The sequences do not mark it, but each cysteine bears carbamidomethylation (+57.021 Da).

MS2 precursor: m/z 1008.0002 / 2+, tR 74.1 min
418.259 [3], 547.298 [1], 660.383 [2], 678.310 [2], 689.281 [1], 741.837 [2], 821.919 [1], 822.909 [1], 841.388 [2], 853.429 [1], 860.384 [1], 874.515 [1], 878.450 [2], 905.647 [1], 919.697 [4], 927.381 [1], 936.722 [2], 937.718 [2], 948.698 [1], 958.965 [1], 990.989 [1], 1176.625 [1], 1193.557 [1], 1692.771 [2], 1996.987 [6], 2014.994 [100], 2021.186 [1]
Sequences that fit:
- VCINSEHSVDTLLETLGK 90%
Error: -9.1 ppm | Organism: Bos taurus
Matched peaks:
418.259 [3] (y(4)), 547.298 [1] (y(5)), 660.383 [2] (y(6)), 678.310 [2] (b(12)++), 689.281 [1] (unknown), 741.837 [2] (unknown), 821.919 [1] (y(15)++), 822.909 [1] (unknown), 841.388 [2] (b(15)-NH3++), 853.429 [1] (unknown), 860.384 [1] (unknown), 874.515 [1] (y(8)), 878.450 [2] (y(16)++), 905.647 [1] (unknown), 919.697 [4] (unknown), 927.381 [1] (b(8)), 936.722 [2] (unknown), 937.718 [2] (unknown), 948.698 [1] (unknown), 958.965 [1] (unknown), 990.989 [1] (unknown), 1176.625 [1] (unknown), 1193.557 [1] (unknown), 1692.771 [2] (unknown), 1996.987 [6] (unknown), 2014.994 [100] (prec), 2021.186 [1] (unknown)

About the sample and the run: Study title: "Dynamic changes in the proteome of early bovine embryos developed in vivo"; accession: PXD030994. Sample: Bos taurus. The sample: strain: Holstein (donor dams); material: pooled embryos; setting: developed in vivo; time: blastocyst. Cleavage enzyme: trypsin. Measured on timsTOF Pro.